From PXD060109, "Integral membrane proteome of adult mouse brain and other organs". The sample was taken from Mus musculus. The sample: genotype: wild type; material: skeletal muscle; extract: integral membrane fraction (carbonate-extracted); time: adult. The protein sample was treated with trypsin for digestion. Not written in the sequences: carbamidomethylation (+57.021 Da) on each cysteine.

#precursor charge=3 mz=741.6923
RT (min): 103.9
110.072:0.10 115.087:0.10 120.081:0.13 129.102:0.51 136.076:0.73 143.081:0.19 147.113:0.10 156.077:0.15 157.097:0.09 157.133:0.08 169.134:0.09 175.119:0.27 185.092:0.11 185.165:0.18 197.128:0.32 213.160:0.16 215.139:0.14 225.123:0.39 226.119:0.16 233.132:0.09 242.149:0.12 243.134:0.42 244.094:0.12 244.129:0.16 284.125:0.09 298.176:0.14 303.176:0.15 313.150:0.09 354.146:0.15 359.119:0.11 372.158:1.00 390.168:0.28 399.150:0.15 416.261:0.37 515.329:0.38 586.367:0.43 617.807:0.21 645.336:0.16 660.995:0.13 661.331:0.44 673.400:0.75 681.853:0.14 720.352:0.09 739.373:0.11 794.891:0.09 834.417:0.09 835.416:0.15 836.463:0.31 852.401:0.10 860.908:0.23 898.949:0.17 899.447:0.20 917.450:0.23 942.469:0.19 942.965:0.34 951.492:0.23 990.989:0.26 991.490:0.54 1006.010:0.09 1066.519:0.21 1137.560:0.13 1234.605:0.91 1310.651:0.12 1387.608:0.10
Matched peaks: y1 at 175.119; y2 at 303.176; y3 at 416.261; y4 at 515.329; y5 at 586.367; y6 at 673.400; y7 at 836.463; y8 at 951.492; y9 at 1066.519; y10 at 1137.560; y11 at 1234.605; y11²⁺ at 617.807; y12²⁺ at 681.853; y13²⁺ at 739.373; y15²⁺ at 860.908; y16²⁺ at 917.450; b2 at 243.134; b3 at 390.168; b12 at 1387.608; y14-H2O²⁺ at 794.891; y15-NH3²⁺ at 852.401; b2-H2O at 225.123; b3-H2O at 372.158; a2 at 215.139; internal-VL-CO at 185.165; internal-VL at 213.160; internal-LQ at 242.149; internal-NE at 244.094; internal-DK at 244.129; internal-PAD at 284.125; internal-NED at 359.119; internal-PADD at 399.150; Y immonium at 136.076
Rank 1: [+27.9949]-TLM[+15.9949]LNEDKPADDYSAVLQR
How sure: 85%
Alternatives: T[+27.9949]LM[+15.9949]LNEDKPADDYSAVLQR 5%
PTMs: formylation on the N-terminus and oxidation on M3 | Molecular formula: C94H151N25O35S | Intensity explained: 63% | Bond coverage: 16 of 18 | Source protein: Sarcalumenin (Srl, Q7TQ48) | Protein positions: 40-58 | Taxon: Mus musculus | Neutral mass: 2222.055 Da